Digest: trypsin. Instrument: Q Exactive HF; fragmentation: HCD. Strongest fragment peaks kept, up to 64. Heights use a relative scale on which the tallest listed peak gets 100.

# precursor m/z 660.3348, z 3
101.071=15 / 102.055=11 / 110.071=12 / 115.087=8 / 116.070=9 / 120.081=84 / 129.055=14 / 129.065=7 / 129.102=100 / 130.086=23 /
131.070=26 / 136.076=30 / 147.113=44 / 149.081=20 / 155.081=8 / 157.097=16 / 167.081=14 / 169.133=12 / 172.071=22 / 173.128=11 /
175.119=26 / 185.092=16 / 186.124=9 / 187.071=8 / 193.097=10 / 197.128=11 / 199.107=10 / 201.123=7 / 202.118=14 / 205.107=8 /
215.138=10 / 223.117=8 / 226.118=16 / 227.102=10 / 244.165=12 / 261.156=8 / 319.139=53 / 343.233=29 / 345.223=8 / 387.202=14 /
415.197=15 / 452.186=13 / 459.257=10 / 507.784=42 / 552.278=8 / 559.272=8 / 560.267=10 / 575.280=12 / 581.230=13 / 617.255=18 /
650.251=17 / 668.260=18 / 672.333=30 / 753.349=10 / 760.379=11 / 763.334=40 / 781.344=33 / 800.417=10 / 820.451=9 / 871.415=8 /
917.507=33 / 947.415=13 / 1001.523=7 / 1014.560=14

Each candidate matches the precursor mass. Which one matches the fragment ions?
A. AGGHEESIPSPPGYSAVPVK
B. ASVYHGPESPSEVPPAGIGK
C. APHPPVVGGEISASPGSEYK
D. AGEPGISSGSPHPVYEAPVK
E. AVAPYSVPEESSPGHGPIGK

Option A. The number of matched b and y ions is 12 for A, 1 for B, 1 for C, 3 for D and 1 for E.

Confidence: 99%
Assignments:
mz,ion
129.102,y1-H2O
147.113,y1
507.784,y10^2
763.334,b8-H2O
917.507,y9
781.344,b8
136.076,imm(Y)
343.233,y3
130.086,y1-NH3
668.260,b7
650.251,b7-H2O
101.071,a2
415.197,internal PPGY
1014.560,y10
452.186,b5
947.415,b10-H2O
581.230,b6
575.280,internal PGYSAV
110.071,imm(H)
102.055,imm(E)
459.257,y9^2
753.349,a8
820.451,y8
129.065,b2